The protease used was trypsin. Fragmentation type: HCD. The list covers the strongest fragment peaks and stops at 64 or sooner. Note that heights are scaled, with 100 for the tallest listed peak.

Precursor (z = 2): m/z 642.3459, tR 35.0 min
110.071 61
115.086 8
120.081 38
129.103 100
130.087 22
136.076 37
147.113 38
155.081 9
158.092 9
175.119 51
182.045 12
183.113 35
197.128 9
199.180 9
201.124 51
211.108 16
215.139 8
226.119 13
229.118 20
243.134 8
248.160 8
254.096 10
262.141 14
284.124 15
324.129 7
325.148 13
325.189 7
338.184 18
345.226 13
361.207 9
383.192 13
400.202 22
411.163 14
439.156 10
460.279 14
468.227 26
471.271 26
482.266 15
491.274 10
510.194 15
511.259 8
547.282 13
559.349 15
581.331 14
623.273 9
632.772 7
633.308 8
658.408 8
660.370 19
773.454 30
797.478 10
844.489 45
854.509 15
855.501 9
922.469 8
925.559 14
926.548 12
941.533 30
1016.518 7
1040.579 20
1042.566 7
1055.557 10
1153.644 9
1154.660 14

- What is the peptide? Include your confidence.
  #1 EVNPGEVVVVDK, probability 99%

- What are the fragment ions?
    147.113 y1
  262.141 y2
  361.207 y3
  460.279 y4
  559.349 y5
  658.408 y6
  844.489 y8
  941.533 y9
  471.271 y9 2+
  1055.557 y10
  1154.660 y11
  229.118 b2
  129.103 y1-H2O
  130.087 y1-NH3
  211.108 b2-H2O
  325.148 b3-H2O
  201.124 a2
  284.124 internal-PGE
  383.192 internal-PGEV
  482.266 internal-PGEVV
  581.331 internal-PGEVVV

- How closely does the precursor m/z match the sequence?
  By calculation the m/z is 642.3457, which means an error of +0.3 ppm.

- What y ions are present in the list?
  y1, y2, y3, y4, y5, y6, y8, y9, y10 and y11.

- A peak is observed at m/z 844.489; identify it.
  That peak, m/z 844.489, is y8: the last 8 residues (GEVVVVDK), charge 1+.

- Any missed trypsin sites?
  No, none.